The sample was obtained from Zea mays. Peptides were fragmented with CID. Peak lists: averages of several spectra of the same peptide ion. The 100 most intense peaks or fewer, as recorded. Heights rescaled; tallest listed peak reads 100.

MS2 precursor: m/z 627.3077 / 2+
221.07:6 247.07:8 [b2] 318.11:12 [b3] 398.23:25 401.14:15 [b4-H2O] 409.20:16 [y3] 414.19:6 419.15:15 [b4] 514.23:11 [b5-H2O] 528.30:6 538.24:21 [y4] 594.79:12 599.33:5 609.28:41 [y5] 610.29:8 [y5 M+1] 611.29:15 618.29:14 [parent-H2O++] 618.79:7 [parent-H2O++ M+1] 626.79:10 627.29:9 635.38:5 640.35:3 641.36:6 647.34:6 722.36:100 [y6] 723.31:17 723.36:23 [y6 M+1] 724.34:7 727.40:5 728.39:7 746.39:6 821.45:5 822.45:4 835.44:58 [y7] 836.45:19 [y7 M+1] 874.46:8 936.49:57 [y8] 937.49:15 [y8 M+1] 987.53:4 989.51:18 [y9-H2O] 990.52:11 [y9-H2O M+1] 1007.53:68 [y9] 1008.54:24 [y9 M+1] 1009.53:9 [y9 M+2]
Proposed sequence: N(+0.98)MATLLAEFDK
Reliability: secure
Formula: C55H88N12O19S; Share of listed intensity explained: 76%